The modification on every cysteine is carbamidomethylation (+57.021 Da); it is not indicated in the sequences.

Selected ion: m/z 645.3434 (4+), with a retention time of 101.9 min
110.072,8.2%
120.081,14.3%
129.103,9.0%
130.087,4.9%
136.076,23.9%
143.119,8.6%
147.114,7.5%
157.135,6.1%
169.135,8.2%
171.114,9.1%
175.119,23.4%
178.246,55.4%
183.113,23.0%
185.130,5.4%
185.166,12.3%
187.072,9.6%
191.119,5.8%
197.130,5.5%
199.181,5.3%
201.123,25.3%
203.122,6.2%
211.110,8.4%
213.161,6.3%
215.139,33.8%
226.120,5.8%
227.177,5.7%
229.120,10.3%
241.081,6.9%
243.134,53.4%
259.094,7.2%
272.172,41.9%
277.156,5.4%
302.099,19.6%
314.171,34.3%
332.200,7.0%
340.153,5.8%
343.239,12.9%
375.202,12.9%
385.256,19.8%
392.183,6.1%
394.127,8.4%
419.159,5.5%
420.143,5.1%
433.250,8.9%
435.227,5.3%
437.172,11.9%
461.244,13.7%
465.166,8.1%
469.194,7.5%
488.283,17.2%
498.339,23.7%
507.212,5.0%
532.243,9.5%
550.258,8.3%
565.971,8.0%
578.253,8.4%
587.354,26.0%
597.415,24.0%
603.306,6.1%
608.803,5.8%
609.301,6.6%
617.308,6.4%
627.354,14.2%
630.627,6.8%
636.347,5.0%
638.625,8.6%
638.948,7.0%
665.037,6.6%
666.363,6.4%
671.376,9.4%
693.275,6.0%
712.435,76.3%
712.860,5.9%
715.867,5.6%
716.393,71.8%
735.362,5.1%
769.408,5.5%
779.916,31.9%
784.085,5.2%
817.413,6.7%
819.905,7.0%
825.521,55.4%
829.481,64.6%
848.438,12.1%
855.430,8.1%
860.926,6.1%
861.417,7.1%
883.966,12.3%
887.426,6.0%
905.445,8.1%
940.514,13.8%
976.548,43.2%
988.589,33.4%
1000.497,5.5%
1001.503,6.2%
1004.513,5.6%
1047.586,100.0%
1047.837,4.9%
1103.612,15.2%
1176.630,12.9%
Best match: EVEEVLLAHPAVLEAAVVGVGDPVK plus a potassium ion in place of a proton (+37.956 Da), site not determined
Confidence: possible, 40%
Neutral mass: 2577.344 Da
Fragment ions: y(1)+ = 147.114, y(3)+ = 343.239, y(7)+ = 671.376, y(16)++ = 779.916, y(17)++ = 848.438, y(17)+++ = 565.971, y(18)++ = 883.966, y(19)++ = 940.514, y(20)+++ = 665.037, y(23)+++ = 784.085, b(2)+ = 229.120, b(15)++ = 819.905, b(16)++ = 855.430, y(1)-H2O+ = 129.103, y(1)-NH3+ = 130.087, b(2)-H2O+ = 211.110, b(3)-H2O+ = 340.153, b(4)-H2O+ = 469.194, a(2)+ = 201.123, immonium H = 110.072

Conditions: Source species: Moorella thermoacetica ATCC 39073. Conditions of this sample: strain: ATCC 39073. Digestion: trypsin. Instrument: Orbitrap Fusion Lumos; fragmentation: HCD.